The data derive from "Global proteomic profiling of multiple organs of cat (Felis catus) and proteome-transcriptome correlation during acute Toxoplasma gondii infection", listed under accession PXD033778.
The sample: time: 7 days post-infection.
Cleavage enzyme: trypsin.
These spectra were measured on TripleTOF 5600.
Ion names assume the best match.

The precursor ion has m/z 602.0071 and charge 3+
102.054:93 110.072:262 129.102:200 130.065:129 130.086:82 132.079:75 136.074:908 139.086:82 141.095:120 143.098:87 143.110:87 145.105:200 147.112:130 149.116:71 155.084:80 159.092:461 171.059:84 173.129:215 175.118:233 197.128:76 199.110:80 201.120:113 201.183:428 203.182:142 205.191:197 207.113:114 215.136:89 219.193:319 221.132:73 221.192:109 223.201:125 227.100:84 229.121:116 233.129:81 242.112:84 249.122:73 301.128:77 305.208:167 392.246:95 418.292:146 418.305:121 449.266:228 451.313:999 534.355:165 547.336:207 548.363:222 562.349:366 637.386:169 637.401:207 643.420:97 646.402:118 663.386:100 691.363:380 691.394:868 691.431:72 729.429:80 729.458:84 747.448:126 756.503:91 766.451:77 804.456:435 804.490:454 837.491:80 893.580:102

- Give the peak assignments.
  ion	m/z
y1	451.313
imm. Y	136.074
b4	691.394
imm. W	159.092
b5	804.490
b3	562.349
b2	449.266
y2	637.401
a3	534.355
b1	392.246
imm. E	102.054
y4	837.491
y3	766.451

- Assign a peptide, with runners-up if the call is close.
  [iTRAQ8plex]-SGLELYAEWK[iTRAQ8plex] - very strong, 99%

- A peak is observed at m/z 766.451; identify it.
  mz=766.451; ion=y3; description=the last 3 residues (EWK), charge 1+